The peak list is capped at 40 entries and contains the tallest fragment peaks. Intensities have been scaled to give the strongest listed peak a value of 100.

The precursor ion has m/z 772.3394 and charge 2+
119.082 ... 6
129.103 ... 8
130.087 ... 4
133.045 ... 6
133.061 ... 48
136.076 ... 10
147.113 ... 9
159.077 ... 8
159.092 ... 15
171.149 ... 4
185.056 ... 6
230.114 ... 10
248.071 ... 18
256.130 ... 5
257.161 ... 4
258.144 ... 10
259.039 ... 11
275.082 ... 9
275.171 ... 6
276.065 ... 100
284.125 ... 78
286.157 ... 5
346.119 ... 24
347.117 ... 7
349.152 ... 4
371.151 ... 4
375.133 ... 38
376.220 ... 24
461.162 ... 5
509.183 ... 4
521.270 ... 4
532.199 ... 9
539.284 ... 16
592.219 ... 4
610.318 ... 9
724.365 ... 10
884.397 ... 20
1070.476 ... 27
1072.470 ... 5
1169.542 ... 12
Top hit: DC[Carbamidomethyl]VVWC[Carbamidomethyl]NAYTQK (0.99)
Modified residues: carbamidomethylation on C2 and carbamidomethylation on C6
Elemental formula: C66H98N18O21S2
Theoretical neutral mass: 1542.6595 Da
Bond coverage: 10 of 11
Precursor neutral mass: 1542.664 Da
Order taken from the database: D1-C2
Annotation: y1-H2O = 129.103, y1-NH3 = 130.087, imm. C(cam) = 133.045, imm. Y = 136.076, y1 = 147.113, imm. W = 159.092, internal TQ = 230.114, a2 = 248.071, y2-H2O = 257.161, y2-NH3 = 258.144, internal C[Carbamidomethyl]N = 275.082, y2 = 275.171, b2 = 276.065, internal VW = 286.157, internal C[Carbamidomethyl]NA = 346.119, internal WC[Carbamidomethyl] = 347.117, internal NAY = 349.152, b3 = 375.133, y3 = 376.220, internal WC[Carbamidomethyl]N = 461.162, internal C[Carbamidomethyl]NAY = 509.183, y4-H2O = 521.270, internal WC[Carbamidomethyl]NA = 532.199, y4 = 539.284, y5 = 610.318, y6 = 724.365, y7 = 884.397, y8 = 1070.476, y9 = 1169.542

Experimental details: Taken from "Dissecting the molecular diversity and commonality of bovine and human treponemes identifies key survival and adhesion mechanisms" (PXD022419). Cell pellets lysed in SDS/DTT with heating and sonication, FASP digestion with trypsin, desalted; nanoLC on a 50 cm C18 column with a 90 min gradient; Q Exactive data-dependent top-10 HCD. Experimental condition: material: cell pellet. Digest: trypsin. The instrument was Q Exactive.